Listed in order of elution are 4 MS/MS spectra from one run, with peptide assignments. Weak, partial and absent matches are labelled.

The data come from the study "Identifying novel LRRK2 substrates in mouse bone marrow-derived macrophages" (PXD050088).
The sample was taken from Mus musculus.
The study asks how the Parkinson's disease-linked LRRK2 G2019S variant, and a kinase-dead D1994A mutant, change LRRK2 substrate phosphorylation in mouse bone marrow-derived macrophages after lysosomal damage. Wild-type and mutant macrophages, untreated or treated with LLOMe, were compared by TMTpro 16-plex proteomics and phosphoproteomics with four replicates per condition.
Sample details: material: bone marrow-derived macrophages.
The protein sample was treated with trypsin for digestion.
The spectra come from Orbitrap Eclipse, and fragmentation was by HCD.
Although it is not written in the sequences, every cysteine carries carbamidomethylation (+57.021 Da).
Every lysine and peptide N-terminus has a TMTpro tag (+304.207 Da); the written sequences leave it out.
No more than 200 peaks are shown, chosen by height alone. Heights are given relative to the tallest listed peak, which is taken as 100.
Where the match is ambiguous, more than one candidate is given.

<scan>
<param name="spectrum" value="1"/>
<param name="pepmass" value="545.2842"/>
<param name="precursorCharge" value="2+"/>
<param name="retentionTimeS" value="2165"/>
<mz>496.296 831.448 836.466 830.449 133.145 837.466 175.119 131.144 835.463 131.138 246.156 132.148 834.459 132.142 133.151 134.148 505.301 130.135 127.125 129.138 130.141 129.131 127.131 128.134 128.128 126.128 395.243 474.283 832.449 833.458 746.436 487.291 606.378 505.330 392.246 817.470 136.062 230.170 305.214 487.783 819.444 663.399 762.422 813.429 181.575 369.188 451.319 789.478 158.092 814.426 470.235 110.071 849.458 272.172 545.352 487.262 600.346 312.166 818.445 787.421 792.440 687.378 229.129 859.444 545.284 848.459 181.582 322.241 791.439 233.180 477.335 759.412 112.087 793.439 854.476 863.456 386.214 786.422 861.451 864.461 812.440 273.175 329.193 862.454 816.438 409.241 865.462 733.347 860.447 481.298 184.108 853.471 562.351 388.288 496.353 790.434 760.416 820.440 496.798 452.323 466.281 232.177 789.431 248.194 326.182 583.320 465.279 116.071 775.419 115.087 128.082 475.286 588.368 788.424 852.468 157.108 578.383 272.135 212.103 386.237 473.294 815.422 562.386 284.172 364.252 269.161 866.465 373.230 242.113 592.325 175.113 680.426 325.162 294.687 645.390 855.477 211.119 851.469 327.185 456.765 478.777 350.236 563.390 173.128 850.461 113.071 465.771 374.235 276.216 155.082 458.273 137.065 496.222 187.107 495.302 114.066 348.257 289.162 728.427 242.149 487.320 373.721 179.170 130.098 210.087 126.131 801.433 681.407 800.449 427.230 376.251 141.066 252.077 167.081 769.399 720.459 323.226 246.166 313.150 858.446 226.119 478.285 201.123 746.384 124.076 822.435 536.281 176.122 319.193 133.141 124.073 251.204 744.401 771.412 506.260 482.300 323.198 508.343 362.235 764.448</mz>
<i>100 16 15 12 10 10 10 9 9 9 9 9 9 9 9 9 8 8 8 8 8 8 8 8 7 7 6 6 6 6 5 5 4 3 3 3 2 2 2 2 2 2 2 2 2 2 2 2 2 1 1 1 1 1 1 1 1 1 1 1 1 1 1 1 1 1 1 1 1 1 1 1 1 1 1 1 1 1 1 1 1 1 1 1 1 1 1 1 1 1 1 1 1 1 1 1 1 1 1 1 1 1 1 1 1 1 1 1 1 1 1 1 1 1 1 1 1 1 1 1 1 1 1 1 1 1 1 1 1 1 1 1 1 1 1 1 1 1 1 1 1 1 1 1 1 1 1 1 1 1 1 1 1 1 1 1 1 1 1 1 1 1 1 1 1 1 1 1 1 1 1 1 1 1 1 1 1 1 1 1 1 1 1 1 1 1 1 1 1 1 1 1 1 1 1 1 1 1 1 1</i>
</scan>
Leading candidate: SLTGT[Phospho]AR
Confidence: fairly confident
Error: -1.2 ppm
Residues whose order the peaks leave open: none
Explained peaks: 112.087 (imm. R-NH3), 126.128 (reporter ion), 126.131 (reporter ion), 127.125 (reporter ion), 127.131 (reporter ion), 128.128 (reporter ion), 128.134 (reporter ion), 129.131 (reporter ion), 129.138 (reporter ion), 130.135 (reporter ion), 130.141 (reporter ion), 131.138 (reporter ion), 131.144 (reporter ion), 132.142 (reporter ion), 132.148 (reporter ion), 133.141 (reporter ion), 133.145 (reporter ion), 133.151 (reporter ion), 134.148 (reporter ion), 157.108 (y1-H2O), 158.092 (y1-NH3), 175.119 (y1), 176.122 (y1 isotope), 229.129 (y2-NH3), 246.156 (y2), 305.214 (intact tag), 329.193 (y3-H3PO4), 364.252 (a1), 386.214 (y4-H3PO4), 392.246 (b1), 477.335 (a2), 487.262 (y5-H3PO4), 487.320 (b2-H2O), 496.296 (precursor-H3PO4++), 496.798 (precursor-H3PO4++ isotope), 505.330 (b2), 536.281 (precursor-H2O++), 545.284 (precursor++), 578.383 (a3), 588.368 (b3-H2O), 600.346 (y6-H3PO4), 606.378 (b3), 645.390 (b4-H2O), 663.399 (b4), 746.436 (b5-H3PO4), 817.470 (b6-H3PO4)

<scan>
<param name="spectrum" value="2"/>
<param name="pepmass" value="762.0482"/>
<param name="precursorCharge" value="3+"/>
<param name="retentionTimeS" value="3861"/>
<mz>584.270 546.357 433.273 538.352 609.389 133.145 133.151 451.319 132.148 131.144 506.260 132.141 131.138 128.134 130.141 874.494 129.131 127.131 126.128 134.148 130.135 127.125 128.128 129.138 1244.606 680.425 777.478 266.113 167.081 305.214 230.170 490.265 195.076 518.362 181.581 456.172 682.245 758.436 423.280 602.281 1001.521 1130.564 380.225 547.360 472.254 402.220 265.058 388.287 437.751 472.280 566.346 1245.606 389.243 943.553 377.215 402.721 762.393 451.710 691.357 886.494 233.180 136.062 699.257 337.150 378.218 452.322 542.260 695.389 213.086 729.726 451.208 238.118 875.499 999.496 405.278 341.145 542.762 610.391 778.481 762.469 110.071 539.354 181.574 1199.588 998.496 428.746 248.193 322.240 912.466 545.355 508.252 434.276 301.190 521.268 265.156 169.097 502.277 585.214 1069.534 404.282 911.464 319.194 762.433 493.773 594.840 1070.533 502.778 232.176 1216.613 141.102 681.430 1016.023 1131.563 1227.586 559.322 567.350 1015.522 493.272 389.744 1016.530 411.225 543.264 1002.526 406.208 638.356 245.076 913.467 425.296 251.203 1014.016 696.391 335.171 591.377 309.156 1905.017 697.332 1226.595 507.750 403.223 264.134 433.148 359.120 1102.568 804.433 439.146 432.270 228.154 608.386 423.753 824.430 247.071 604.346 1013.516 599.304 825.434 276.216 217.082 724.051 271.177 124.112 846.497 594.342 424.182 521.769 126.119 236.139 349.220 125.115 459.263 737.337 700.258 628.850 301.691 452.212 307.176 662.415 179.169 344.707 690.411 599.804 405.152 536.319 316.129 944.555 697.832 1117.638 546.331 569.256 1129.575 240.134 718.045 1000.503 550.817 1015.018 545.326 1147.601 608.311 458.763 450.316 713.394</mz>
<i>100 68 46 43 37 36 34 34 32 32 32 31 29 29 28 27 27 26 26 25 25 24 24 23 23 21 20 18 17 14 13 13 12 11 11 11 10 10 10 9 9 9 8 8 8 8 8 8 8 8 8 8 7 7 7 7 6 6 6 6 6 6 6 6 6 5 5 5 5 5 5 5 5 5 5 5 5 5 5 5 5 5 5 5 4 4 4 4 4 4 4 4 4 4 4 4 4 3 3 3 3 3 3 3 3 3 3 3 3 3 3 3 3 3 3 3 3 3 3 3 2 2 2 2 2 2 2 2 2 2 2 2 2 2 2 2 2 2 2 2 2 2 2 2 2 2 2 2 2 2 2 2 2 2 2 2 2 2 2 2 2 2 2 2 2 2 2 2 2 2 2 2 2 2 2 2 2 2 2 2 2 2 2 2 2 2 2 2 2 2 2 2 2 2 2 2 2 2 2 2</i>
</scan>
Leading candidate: no reliable match

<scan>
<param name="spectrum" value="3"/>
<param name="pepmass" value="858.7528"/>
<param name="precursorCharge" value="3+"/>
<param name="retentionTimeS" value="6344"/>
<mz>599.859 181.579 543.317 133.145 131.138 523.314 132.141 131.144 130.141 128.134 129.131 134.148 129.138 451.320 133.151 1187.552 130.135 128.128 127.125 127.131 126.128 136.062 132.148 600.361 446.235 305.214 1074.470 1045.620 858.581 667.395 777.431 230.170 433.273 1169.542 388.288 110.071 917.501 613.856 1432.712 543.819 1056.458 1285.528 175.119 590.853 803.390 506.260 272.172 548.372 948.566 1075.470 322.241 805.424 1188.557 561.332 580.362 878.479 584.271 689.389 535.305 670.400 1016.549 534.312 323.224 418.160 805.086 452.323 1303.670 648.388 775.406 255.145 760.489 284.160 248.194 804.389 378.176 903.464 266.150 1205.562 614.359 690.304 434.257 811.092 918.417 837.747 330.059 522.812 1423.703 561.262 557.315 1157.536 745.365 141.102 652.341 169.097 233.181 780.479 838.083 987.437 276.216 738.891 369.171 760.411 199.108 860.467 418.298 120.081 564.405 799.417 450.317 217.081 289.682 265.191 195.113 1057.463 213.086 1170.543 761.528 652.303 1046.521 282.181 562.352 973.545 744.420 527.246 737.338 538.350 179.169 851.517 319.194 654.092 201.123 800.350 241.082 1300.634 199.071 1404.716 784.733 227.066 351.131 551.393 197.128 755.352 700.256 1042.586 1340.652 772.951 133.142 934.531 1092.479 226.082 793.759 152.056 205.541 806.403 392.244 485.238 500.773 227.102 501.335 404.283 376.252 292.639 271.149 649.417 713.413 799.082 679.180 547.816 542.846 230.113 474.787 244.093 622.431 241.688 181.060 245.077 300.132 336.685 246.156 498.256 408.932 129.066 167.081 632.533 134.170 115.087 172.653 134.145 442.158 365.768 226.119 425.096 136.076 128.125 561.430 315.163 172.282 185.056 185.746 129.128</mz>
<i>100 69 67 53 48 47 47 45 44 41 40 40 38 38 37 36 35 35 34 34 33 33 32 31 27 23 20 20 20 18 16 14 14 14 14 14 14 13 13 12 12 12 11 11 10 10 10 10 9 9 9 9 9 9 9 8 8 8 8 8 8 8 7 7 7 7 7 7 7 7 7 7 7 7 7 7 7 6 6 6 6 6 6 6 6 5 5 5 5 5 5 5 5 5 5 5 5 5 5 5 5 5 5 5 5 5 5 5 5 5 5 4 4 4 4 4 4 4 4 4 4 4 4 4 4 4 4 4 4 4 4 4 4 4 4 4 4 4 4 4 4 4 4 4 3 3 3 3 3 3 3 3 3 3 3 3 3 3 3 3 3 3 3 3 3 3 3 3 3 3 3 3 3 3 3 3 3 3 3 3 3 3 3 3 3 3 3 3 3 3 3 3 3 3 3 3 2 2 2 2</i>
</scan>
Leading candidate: none found

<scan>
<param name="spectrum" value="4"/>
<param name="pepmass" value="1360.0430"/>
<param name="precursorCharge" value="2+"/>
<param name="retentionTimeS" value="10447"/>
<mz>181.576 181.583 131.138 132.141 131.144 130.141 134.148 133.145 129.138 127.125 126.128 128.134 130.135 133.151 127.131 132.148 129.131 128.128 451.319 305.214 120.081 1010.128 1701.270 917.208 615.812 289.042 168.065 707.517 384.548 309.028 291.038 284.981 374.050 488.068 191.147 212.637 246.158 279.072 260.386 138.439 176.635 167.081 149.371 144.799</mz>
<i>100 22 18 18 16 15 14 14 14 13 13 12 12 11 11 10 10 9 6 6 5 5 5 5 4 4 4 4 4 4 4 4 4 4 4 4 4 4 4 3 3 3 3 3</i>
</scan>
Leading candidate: none found